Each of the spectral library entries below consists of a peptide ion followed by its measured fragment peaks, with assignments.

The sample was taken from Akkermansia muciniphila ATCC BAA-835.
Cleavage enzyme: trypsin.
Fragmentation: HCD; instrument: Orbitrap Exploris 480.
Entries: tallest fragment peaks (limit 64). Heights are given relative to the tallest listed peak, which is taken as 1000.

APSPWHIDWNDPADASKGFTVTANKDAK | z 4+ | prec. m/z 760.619
860.947 | 1000 y17^2; 990.567 | 457; 574.300 | 384 y17^3; 129.102 | 360 y1-H2O; 218.150 | 339 y2; 141.102 | 322 a2; 747.400 | 312 y7; 958.137 | 307; 812.422 | 259 y16^2; 776.901 | 257 y15^2
1151.590 | 249 y11; 989.562 | 247; 169.097 | 228 b2; 752.379 | 221; 120.081 | 220 F immonium; 958.457 | 218; 660.289 | 210 b11^2; 918.459 | 198 y18^2; 1319.579 | 194 b11; 719.386 | 188 y14^2
917.801 | 177; 880.897 | 176 b16^2; 743.360 | 168; 936.412 | 164 b17-NH3^2; 960.820 | 161; 779.406 | 159; 944.926 | 156 b17^2; 1064.461 | 154; 624.778 | 147; 256.128 | 140 b3
904.426 | 140 b8; 957.783 | 140 y26^3; 288.157 | 137 y5^2; 816.371 | 133; 1119.621 | 132; 1126.540 | 130; 110.072 | 126 H immonium; 947.508 | 126 y9; 185.092 | 126 PS internal; 743.110 | 125
646.352 | 123 y6; 270.146 | 122; 159.092 | 120 W immonium; 575.311 | 117 y5; 975.490 | 110 y19^2; 928.780 | 109 y25^3; 751.905 | 109; 1118.632 | 107; 136.075 | 107; 1001.477 | 106
147.113 | 105 y1; 756.372 | 104 prec-NH3^4; 851.948 | 104 y17-H2O^2; 676.324 | 102 b6; 284.124 | 99 DPA internal; 961.468 | 95; 1040.516 | 93; 846.469 | 91 y8; 531.761 | 90; 789.399 | 87 b7
941.771 | 86; 1090.534 | 86; 130.065 | 86; 401.242 | 85
P(correct): 0.99

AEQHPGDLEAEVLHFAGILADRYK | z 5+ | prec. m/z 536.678
699.391 | 1000; 448.254 | 712; 183.149 | 645; 908.536 | 544; 698.398 | 511; 585.319 | 478; 652.341 | 434 y5; 110.071 | 394 H immonium; 173.092 | 392 a2; 454.772 | 371
472.253 | 364; 211.144 | 348; 645.854 | 299 y11^2; 738.719 | 297 y20^3; 1022.575 | 265; 568.314 | 255 y15^3; 102.055 | 249 E immonium; 584.314 | 247; 455.282 | 245; 765.420 | 241 y6
325.188 | 222; 201.087 | 221 b2; 262.119 | 209; 375.202 | 198; 682.353 | 181; 234.124 | 167; 649.341 | 165; 129.102 | 162 y1-H2O; 155.082 | 162; 383.215 | 161 y6^2
616.568 | 154; 530.963 | 152; 444.259 | 150; 702.389 | 150 y12^2; 616.326 | 150; 581.303 | 148 y4; 605.320 | 142; 1006.570 | 136 y9; 851.963 | 122 y15^2; 648.579 | 121
504.110 | 118; 811.480 | 113; 228.136 | 112; 648.331 | 110; 120.081 | 106 F immonium; 350.697 | 106; 816.458 | 106 y14^2; 350.195 | 105; 755.936 | 103; 848.392 | 102 b8
489.725 | 101; 249.098 | 101; 511.795 | 100; 792.895 | 99; 901.431 | 98 b17^2; 1033.558 | 97; 616.071 | 96; 554.550 | 96; 801.893 | 95; 567.305 | 92
701.382 | 89; 751.937 | 88 y13^2; 752.417 | 88; 1136.656 | 87
P(correct): 0.99